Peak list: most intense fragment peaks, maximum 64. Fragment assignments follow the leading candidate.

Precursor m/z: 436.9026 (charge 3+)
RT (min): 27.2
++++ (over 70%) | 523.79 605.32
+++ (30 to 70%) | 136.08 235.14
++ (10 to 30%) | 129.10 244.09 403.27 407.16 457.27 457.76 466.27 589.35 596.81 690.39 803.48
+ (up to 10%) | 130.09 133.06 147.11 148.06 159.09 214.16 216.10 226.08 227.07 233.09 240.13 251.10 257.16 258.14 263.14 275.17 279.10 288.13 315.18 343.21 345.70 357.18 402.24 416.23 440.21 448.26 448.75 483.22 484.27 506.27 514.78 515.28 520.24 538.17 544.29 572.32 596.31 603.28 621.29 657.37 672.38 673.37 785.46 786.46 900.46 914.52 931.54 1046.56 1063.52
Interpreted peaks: {"147.11": "y1 +K", "275.17": "y2 +Q", "403.27": "y3 +K", "589.35": "y4 +W", "690.39": "y5 +T", "345.70": "y5²⁺", "803.48": "y6 +L", "402.24": "y6²⁺", "931.54": "y7 +Q", "466.27": "y7²⁺", "1046.56": "y8 +D", "523.79": "y8²⁺", "605.32": "y9²⁺ +Y", "263.14": "b2 +VY", "129.10": "y1-H2O", "130.09": "y1-NH3", "257.16": "y2-H2O", "258.14": "y2-NH3", "572.32": "y4-NH3", "672.38": "y5-H2O", "673.37": "y5-NH3", "785.46": "y6-H2O", "786.46": "y6-NH3", "914.52": "y7-NH3", "457.27": "y7-H2O²⁺", "457.76": "y7-NH3²⁺", "514.78": "y8-H2O²⁺", "515.28": "y8-NH3²⁺", "596.31": "y9-H2O²⁺", "596.81": "y9-NH3²⁺", "235.14": "a2", "216.10": "internal DQ-CO", "244.09": "internal DQ", "251.10": "internal YD-CO", "279.10": "internal YD", "288.13": "internal TW", "315.18": "internal WK", "357.18": "internal DQL", "407.16": "internal YDQ", "416.23": "internal TWK", "520.24": "internal YDQL", "544.29": "internal TWKQ", "136.08": "imm Y", "159.09": "imm W"}
Best candidate: VYDQLTWKQK
Reliability: confident, 99%
Could also be: -
Modifications: none
Molecular formula: C61H93N15O17
Monoisotopic mass: 1307.6874 Da
Precursor mass error: -1.1 ppm
Bond coverage: 9 of 9
Measured neutral mass: 1307.686 Da

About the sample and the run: Conditions of this sample: run type: standard. The spectra were recorded with HCD fragmentation. The peptides are synthetic standards.